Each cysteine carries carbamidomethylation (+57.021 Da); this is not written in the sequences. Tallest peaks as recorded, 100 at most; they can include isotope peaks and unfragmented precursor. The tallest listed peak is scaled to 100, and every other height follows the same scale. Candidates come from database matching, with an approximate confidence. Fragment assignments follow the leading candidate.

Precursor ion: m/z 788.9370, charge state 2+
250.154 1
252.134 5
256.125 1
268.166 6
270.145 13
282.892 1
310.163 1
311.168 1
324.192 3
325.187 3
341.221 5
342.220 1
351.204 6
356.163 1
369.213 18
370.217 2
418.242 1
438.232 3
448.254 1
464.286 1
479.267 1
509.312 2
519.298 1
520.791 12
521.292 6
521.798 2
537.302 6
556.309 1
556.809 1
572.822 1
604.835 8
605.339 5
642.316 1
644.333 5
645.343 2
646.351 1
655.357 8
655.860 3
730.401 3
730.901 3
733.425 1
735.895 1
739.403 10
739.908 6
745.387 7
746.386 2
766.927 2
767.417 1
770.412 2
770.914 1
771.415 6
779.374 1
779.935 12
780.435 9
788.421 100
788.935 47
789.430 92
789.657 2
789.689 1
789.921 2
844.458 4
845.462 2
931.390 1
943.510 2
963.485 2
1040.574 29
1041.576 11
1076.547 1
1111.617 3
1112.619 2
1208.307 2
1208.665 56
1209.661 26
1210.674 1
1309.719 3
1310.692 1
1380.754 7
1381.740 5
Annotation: 418.242 y4 | 644.333 y6 +PE | 745.387 y7 +T | 844.458 y8 +V | 943.510 y9 +V | 1040.574 y10 +P | 520.791 y10 2+ | 1111.617 y11 +A | 556.309 y11 2+ | 1208.665 y12 +P | 604.835 y12 2+ | 1309.719 y13 +T | 655.357 y13 2+ | 1380.754 y14 +A | 739.403 y15 2+ +P | 268.166 b3 +VPA | 369.213 b4 +T | 537.302 b6 +PA | 733.425 b8 +PV | 730.401 y15-H2O 2+ | 250.154 b3-H2O | 351.204 b4-H2O | 448.254 b5-H2O | 519.298 b6-H2O | 341.221 a4 | 509.312 a6 | 779.935 parent-H2O 2+ | 788.935 parent 2+ | 252.134 int PAT-H2O | 270.145 int PAT | 438.232 int PATPA | 464.286 int PAPVV | 370.217 b4 M+1 | 521.292 y10 2+ M+1 | 521.798 y10 2+ M+2 | 556.809 y11 2+ M+1 | 605.339 y12 2+ M+1 | 655.860 y13 2+ M+1 | 730.901 y15-H2O 2+ M+1 | 739.908 y15 2+ M+1 | 746.386 y7 M+1 | 780.435 parent-H2O 2+ M+1 | 845.462 y8 M+1 | 1041.576 y10 M+1 | 1112.619 y11 M+1 | 1209.661 y12 M+1 | 1210.674 y12 M+2
Rank 1: VPATPAPVVTPEAATR - 0.99
Modified residues: none; Chemical formula: C70H117N19O22; Monoisotopic mass: 1575.8621 Da; Precursor mass error: -1.7 ppm; Cleavages seen: 11 of 15; Precursor neutral mass: 1575.859 Da; Order not shown by the fragments: P11-E12, A13-R16

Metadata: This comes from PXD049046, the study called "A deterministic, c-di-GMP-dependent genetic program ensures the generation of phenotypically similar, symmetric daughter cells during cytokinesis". Organism of origin: Myxococcus xanthus. Peptides were produced with trypsin as the protease. Setup: Orbitrap Exploris 480, HCD.